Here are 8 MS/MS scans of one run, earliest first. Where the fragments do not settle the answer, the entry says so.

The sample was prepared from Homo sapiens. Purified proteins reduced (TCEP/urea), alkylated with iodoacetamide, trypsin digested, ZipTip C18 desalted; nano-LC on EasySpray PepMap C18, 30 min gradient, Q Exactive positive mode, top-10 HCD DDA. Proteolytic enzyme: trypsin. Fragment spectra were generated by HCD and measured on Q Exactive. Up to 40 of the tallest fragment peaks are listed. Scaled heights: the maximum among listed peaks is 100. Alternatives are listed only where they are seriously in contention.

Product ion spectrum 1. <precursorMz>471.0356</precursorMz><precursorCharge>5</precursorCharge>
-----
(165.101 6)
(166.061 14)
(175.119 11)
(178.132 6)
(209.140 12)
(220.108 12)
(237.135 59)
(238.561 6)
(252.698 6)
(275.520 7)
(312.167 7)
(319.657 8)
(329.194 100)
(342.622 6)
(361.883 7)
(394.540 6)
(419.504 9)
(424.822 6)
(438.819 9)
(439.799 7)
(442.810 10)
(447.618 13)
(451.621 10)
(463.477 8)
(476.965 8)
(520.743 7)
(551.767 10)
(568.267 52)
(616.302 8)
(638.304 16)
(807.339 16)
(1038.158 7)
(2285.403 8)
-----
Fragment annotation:
175.119,y1
329.194,y3
165.101,y3^2+
638.304,y6
319.657,y6^2+
568.267,y10^2+
237.135,b2
551.767,b10^2+
312.167,y3-17
616.302,y11-17^2+
209.140,a2
Leading candidate: VHNPGHSHVHLPERN[+0.9840]GHDPGR with an M+1 precursor
How sure: 0.90
Not ruled out: none found
Taxon: Homo sapiens

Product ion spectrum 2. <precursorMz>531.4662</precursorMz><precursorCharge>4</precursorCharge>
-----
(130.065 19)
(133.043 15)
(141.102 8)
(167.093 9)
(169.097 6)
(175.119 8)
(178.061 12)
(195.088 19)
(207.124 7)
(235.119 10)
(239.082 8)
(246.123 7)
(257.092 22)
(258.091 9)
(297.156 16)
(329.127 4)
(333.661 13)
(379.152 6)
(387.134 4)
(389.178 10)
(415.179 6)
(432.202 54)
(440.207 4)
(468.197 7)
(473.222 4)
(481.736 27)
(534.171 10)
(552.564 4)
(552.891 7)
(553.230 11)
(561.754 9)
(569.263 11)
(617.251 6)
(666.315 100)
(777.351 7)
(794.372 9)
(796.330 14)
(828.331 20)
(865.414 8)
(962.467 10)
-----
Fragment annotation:
175.119,y1
432.202,y3
569.263,y4
666.315,y5
333.661,y5^2+
794.372,y6
865.414,y7
962.467,y8
481.736,y8^2+
561.754,y9^2+
828.331,y13^2+
552.564,y13^3+
617.251,y15^3+
468.197,b4
415.179,y3-17
777.351,y6-17
389.178,y6-17^2+
473.222,y8-17^2+
796.330,y13-64^2+
246.123,a2
440.207,a4
141.102,int(PA-28)
167.093,int(GH-28)
169.097,int(PA)
195.088,int(GH)
207.124,int(HP-28)
235.119,int(HP)
258.091,int(PC[+57.0215])
297.156,int(PAQ)
329.127,int(C[+57.0215]PA)
387.134,int(PC[+57.0215]E)
534.171,int(PC[+57.0215]EM[+15.9949])
133.043,imm C(cam)
Leading candidate: AW[+15.9949]GHPC[+57.0215]EM[+15.9949]C[+57.0215]PAQPHPC[+57.0215]R
How sure: 0.50
Not ruled out: AWGH[+15.9949]PC[+57.0215]EM[+15.9949]C[+57.0215]PAQPHPC[+57.0215]R, 0.10; AW[+15.9949]GHP[+15.9949]C[+57.0215]EMC[+57.0215]PAQPHPC[+57.0215]R, 0.05
Too few site-determining ions to place the modification firmly.

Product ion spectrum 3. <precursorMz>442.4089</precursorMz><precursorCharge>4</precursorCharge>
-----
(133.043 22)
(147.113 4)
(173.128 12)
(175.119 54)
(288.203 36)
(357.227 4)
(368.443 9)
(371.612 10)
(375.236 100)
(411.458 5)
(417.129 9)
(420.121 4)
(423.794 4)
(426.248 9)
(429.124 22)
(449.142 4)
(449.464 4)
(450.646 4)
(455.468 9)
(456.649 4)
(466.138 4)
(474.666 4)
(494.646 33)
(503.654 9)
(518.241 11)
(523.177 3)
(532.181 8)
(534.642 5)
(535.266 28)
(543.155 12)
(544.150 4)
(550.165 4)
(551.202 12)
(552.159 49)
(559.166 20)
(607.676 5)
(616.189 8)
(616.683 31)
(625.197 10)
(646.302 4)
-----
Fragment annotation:
175.119,y1
288.203,y2
375.236,y3
535.266,y4
532.181,y8^2+
551.202,y13^3+
429.124,b7^2+
494.646,b8^2+
552.159,b9^2+
616.683,b10^2+
357.227,y3-18
518.241,y4-17
646.302,y5-18
523.177,y8-18^2+
420.121,b7-18^2+
543.155,b9-18^2+
607.676,b10-18^2+
133.043,imm C(cam)
Leading candidate: DGKNC[+57.0215]EDMDEC[+57.0215]SIR and a calcium ion in place of two protons (+37.947 Da), position not fixed by the fragments
How sure: 0.90
Not ruled out: none found
Taxon: Homo sapiens

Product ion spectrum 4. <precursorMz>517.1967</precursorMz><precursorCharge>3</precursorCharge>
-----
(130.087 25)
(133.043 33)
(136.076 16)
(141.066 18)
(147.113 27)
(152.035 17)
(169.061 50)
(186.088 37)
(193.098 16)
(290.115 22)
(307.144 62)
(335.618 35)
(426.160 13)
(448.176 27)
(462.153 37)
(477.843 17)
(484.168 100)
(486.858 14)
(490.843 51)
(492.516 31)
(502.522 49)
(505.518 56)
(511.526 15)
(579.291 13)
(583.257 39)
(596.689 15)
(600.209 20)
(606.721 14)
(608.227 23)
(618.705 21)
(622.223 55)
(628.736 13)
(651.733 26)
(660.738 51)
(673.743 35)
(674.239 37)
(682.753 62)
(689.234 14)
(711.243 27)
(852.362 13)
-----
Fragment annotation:
147.113,y1
307.144,y2
583.257,y4
682.753,y11^2+
186.088,b2
130.087,y1-17
290.115,y2-17
673.743,y11-18^2+
674.239,y11-17^2+
169.061,b2-17
511.526,parent-17^3+
133.043,imm C(cam)
Leading candidate: GQC[+57.0215]VNTPGDFEC[+57.0215]K + a calcium ion in place of two protons (+37.947 Da) (site open)
How sure: 0.40
Not ruled out: none found

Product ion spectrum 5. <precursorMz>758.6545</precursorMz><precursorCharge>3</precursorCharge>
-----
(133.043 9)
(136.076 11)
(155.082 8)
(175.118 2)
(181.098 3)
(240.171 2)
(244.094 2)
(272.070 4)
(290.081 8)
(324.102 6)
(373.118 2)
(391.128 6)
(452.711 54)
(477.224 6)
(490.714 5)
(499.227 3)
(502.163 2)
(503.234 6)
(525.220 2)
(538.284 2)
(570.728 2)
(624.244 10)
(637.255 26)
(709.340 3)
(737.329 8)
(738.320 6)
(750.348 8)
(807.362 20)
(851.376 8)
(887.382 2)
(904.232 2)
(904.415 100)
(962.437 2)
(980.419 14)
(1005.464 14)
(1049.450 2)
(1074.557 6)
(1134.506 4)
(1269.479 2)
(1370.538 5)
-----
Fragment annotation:
175.118,y1
477.224,y4
637.255,y5
750.348,y6
807.362,y7
904.415,y8
452.711,y8^2+
1005.464,y9
503.234,y9^2+
1134.506,y10
324.102,b2
624.244,b4
737.329,b5
851.376,b6
980.419,b7
490.714,b7^2+
570.728,b8^2+
1269.479,b9
1370.538,b10
887.382,y8-17
709.340,a5
155.082,int(PG)
244.094,int(NE)
272.070,int(EC[+57.0215]-18)
290.081,int(EC[+57.0215])
373.118,int(C[+57.0215]ET-18)
391.128,int(C[+57.0215]ET)
133.043,imm C(cam)
136.076,imm Y
Leading candidate: YC[+57.0215]K[+57.0215]DINEC[+57.0215]ETPGIC[+57.0215]MNGR
How sure: 0.55
Not ruled out: [+57.0215]-YC[+57.0215]KDINEC[+57.0215]ETPGIC[+57.0215]MNGR, 0.10; YC[+57.0215]KD[+57.0215]INEC[+57.0215]ETPGIC[+57.0215]MNGR, 0.10
Too few site-determining ions to place the modification firmly.

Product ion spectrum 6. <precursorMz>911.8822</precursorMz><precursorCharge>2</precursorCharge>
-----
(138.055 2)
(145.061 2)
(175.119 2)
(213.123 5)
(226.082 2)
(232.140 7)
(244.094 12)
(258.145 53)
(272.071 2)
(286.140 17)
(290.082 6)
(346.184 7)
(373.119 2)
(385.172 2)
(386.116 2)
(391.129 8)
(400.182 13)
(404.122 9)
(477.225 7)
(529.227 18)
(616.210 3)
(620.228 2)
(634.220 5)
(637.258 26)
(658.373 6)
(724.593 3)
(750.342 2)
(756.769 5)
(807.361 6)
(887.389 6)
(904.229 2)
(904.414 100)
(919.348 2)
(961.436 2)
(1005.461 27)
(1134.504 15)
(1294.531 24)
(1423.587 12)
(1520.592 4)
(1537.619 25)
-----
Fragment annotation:
175.119,y1
232.140,y2
346.184,y3
477.225,y4
637.258,y5
750.342,y6
807.361,y7
904.414,y8
1005.461,y9
1134.504,y10
1294.531,y11
1423.587,y12
1537.619,y13
286.140,b2
400.182,b3
529.227,b4
919.348,b7
620.228,y5-17
887.389,y8-17
1520.592,y13-17
145.061,a1
258.145,a2
226.082,int(NE-18)
244.094,int(NE)
272.071,int(EC[+57.0215]-18)
290.082,int(EC[+57.0215])
373.119,int(C[+57.0215]ET-18)
385.172,int(ETPG)
386.116,int(NEC[+57.0215]-18)
391.129,int(C[+57.0215]ET)
404.122,int(NEC[+57.0215])
Leading candidate: [+57.0215]-DINEC[+57.0215]ETPGIC[+57.0215]MNGR
How sure: 0.70
Not ruled out: none found

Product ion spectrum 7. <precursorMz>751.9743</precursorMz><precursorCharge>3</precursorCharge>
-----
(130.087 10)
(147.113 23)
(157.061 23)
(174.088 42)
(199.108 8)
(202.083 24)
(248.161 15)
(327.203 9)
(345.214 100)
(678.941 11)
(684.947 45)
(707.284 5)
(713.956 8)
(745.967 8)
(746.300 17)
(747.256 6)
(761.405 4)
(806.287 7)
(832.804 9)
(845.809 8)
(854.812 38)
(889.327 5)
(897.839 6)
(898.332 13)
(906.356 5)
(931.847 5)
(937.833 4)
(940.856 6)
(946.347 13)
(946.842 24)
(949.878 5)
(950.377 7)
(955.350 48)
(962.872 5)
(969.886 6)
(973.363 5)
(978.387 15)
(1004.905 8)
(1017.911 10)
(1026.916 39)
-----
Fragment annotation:
147.113,y1
248.161,y2
345.214,y3
761.405,y7
949.878,y16^2+
978.387,y17^2+
1026.916,y18^2+
684.947,y18^3+
713.956,y19^3+
202.083,b2
130.087,y1-17
327.203,y3-18
969.886,y17-17^2+
1017.911,y18-18^2+
174.088,a2
745.967,parent-18^3+
746.300,parent-17^3+
199.108,int(PT)
950.377,y16^2+ M+1
Leading candidate: NSPGSFIC[+57.0215]EC[+57.0215]SSESTLDPTK and a potassium ion in place of a proton (+37.956 Da), position not fixed by the fragments
How sure: 0.40
Not ruled out: none found

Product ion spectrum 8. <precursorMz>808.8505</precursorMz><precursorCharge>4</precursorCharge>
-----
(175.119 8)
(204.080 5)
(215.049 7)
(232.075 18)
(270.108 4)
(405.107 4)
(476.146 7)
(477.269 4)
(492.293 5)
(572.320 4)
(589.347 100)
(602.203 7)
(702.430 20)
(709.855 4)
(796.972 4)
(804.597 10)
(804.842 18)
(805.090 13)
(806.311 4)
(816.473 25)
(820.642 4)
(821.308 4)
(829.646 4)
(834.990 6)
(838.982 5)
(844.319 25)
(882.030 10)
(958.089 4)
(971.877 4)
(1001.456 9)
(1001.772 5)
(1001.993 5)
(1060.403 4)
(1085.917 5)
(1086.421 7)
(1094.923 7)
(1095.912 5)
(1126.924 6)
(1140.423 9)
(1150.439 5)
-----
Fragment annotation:
175.119,y1
492.293,y4
589.347,y5
702.430,y6
816.473,y7
477.269,y8^2+
709.855,y12^2+
958.089,y24^3+
232.075,b2
476.146,b4
572.320,y5-17
204.080,a2
804.597,parent-17^4+
405.107,int(C[+57.0215]ED)
804.842,parent-17^4+ M+1
805.090,parent-17^4+ M+2
Leading candidate: AC[+57.0215]EDIDEC[+57.0215]SLPNIC[+57.0215]VFGTC[+57.0215]HNLPGLFR plus a potassium ion in place of a proton (+37.956 Da), site not determined
How sure: 0.40
Not ruled out: none found